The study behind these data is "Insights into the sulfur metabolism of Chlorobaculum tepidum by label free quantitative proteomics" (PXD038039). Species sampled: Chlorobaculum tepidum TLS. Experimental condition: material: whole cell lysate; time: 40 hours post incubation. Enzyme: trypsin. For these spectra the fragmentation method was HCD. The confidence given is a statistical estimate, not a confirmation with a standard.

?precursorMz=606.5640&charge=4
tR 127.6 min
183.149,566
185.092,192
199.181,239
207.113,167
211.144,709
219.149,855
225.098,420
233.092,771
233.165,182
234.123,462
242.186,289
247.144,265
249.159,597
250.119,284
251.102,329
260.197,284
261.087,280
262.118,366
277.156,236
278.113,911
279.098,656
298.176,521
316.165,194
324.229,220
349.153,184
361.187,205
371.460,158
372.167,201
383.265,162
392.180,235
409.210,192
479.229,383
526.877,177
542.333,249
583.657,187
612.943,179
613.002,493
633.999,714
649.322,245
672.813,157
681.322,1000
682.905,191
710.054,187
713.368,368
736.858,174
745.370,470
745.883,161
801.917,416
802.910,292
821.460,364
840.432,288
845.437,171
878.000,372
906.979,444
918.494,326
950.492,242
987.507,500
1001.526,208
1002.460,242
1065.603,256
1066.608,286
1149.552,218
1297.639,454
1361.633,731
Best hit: YNFVSPIIKPDNM(ox)EREDVLK (confidence 0.90)
PTMs: oxidation on M13
Formula: C108H171N27O34S
Error: +2.7 ppm
Source protein: Magnesium-protoporphyrin IX monomethyl ester oxidative cyclase, 66 kDa subunit (bchE, H2VFK1)
Position in protein: 400-419
Species: Chlorobaculum tepidum
Observed mass: 2422.227 Da
Residues whose order the peaks leave open: Y1-N2, F3-V4, P6-I7, P10-D11, N12-V18, L19-K20
Ions assigned:
183.149,566 ?
185.092,192 ?
199.181,239 ?
207.113,167 ?
211.144,709 ?
219.149,855 ?
225.098,420 ?
233.092,771 ?
233.165,182 ?
234.123,462 ?
242.186,289 y2-H2O
247.144,265 ?
249.159,597 ?
250.119,284 a2
251.102,329 ?
260.197,284 y2
261.087,280 b2-NH3
262.118,366 ?
277.156,236 ?
278.113,911 b2
279.098,656 ?
298.176,521 internal-SPI
316.165,194 ?
324.229,220 internal-PII
349.153,184 ?
361.187,205 internal-NFV
371.460,158 ?
372.167,201 ?
383.265,162 ?
392.180,235 ?
409.210,192 ?
479.229,383 ?
526.877,177 ?
542.333,249 ?
583.657,187 ?
612.943,179 ?
613.002,493 ?
633.999,714 y16+++
649.322,245 y11-CH4SO++
672.813,157 y11-NH3++
681.322,1000 y11++
682.905,191 ?
710.054,187 ?
713.368,368 y12-CH4SO++
736.858,174 y12-NH3++
745.370,470 y12++
745.883,161 ?
801.917,416 y13++
802.910,292 ?
821.460,364 ?
840.432,288 ?
845.437,171 ?
878.000,372 ?
906.979,444 y15++
918.494,326 y16-CH4SO++
950.492,242 y16++
987.507,500 ?
1001.526,208 ?
1002.460,242 ?
1065.603,256 ?
1066.608,286 ?
1149.552,218 y9
1297.639,454 y11-CH4SO
1361.633,731 y11